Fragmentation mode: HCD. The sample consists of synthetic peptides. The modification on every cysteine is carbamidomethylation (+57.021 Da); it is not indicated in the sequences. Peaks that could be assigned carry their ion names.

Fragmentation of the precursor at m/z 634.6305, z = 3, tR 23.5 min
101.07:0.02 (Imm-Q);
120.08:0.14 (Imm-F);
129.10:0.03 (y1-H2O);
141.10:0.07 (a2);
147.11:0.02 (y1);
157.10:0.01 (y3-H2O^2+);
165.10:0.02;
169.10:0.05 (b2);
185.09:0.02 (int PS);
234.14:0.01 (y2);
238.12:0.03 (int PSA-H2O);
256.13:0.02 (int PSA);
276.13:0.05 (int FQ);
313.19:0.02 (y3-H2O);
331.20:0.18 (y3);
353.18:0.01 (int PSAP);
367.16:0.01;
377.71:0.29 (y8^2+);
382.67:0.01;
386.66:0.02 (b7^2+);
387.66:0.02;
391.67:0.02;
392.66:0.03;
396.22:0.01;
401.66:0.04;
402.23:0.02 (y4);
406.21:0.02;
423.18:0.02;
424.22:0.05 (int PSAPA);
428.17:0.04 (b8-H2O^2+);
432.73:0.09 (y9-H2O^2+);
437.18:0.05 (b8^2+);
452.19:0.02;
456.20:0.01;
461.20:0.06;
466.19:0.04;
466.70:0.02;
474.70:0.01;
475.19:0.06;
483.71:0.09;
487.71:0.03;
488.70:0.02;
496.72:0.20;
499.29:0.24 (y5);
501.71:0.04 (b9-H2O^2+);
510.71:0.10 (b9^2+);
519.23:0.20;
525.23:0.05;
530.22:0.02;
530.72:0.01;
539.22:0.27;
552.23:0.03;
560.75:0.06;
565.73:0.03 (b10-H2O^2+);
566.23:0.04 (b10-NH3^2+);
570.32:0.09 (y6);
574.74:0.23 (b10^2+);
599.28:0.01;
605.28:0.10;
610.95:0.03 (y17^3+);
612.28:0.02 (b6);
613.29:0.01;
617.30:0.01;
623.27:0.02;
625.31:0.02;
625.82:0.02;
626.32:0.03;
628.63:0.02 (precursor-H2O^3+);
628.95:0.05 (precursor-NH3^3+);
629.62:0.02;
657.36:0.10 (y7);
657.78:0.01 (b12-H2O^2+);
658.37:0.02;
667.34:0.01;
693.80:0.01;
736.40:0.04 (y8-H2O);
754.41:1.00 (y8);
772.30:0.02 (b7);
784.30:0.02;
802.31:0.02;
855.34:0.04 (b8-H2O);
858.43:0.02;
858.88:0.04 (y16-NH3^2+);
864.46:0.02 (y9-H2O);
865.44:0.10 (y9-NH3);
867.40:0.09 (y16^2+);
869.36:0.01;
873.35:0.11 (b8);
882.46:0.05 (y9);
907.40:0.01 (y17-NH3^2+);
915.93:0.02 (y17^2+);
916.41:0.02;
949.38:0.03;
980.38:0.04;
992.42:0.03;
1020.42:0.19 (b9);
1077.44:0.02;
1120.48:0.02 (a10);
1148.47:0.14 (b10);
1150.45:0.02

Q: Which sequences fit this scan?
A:
1. APGDRDCTFQPSAPAPSK [99%]